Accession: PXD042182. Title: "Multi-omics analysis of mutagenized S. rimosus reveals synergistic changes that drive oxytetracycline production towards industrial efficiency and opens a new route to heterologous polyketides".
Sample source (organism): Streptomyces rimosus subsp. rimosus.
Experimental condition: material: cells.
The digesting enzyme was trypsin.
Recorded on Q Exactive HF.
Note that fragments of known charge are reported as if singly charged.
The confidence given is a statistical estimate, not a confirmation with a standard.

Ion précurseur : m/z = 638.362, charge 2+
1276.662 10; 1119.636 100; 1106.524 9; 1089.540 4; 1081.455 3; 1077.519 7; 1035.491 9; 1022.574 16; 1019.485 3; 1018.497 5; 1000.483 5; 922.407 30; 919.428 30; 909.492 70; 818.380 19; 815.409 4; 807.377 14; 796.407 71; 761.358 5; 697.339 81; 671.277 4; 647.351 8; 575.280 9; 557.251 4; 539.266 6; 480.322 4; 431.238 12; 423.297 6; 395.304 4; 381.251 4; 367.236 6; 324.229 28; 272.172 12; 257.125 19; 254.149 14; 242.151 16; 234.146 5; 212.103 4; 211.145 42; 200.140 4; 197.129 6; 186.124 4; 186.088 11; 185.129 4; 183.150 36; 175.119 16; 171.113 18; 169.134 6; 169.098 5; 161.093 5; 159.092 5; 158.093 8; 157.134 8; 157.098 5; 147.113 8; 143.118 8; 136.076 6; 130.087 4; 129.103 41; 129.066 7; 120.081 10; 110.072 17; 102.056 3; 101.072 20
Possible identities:
1. GVPIIVHEANAR [almost certain]
Modified residues: none
Elemental formula: C56H94N18O16
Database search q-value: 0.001
Protein match: UDP-N-acetylglucosamine--N-acetylmuramyl-(pentapeptide) pyrophosphoryl-undecaprenol N-acetylglucosamine transferase (murG2, A0ABY3Z885)
Position in protein: 115-126
Organism: Streptomyces rimosus
Precursor neutral mass: 1274.709 Da
Matched peaks:
immonium E: 102.06
immonium H: 110.07
a2: 129.10
b2: 157.10
y1-NH3: 158.09
internal VP-CO: 169.13
y1: 175.12
internal PI-CO: 183.15
internal AN: 186.09
internal VP: 197.13
internal PI: 211.15
b3: 254.15
internal ANA: 257.13
internal PII: 324.23
b4: 367.24
internal VPII: 423.30
y4: 431.24
b5: 480.32
y6: 697.34
y7: 796.41
y8: 909.49
y9: 1022.57
y10: 1119.64